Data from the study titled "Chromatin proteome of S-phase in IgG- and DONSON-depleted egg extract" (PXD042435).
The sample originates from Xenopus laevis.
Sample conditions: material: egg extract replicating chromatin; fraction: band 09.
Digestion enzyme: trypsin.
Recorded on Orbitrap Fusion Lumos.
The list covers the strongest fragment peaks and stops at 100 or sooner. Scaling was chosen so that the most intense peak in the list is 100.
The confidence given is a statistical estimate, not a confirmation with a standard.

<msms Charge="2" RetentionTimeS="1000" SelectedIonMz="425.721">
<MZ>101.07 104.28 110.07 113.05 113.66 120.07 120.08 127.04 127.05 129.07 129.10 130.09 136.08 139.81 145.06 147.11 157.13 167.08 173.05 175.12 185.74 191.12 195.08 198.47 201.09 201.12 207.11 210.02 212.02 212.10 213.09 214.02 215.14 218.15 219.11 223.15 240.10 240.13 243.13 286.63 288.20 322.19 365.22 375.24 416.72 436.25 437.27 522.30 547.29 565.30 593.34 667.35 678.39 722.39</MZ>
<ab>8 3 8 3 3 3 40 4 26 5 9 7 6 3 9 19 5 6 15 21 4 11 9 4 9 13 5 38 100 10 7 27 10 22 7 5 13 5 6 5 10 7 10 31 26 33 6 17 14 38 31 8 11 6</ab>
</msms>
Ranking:
  GDIEAFAK | high, 99%
Mods: none
Backbone bonds with an ion: 6 of 7
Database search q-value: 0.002
Matched peaks: y1 147.11, y2 218.15, y3 365.22, y4 436.25, y5 565.30, b2 173.05, y1-H2O 129.10, y1-NH3 130.09, y2-NH3 201.12, y5-H2O 547.29, a2 145.06, imm(F) 120.08